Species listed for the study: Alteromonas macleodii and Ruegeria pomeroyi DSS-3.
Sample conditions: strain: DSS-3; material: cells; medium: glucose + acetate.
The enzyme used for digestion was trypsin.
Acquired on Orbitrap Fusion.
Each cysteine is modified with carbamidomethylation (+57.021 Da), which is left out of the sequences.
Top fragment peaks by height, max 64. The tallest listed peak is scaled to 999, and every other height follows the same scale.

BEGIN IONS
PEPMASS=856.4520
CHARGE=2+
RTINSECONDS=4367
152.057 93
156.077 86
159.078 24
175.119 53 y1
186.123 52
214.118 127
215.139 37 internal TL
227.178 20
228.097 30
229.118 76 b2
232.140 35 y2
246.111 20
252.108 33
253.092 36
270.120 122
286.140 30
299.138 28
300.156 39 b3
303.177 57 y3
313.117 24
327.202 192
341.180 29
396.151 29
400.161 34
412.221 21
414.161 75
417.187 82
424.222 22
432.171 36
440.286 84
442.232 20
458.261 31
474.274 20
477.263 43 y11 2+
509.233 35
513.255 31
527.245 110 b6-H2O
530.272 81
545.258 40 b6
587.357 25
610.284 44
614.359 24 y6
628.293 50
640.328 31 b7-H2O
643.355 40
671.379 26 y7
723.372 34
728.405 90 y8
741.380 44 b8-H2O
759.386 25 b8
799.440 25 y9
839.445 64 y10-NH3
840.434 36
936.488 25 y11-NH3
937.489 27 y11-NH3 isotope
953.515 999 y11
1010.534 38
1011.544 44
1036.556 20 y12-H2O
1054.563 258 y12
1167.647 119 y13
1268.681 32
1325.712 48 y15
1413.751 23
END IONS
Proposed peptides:
* IDASGTLTPGAGGPTLAGR - 0.99
Modified residues: none
Formula: C72H122N22O26
Theoretical neutral mass: 1710.8901 Da
Explained intensity: 55%
From protein: Translocation and assembly module TamB C-terminal domain-containing protein (SPO0867, Q5LV35)
Position in protein: 402-420
Taxon: Ruegeria pomeroyi
Observed mass: 1710.889 Da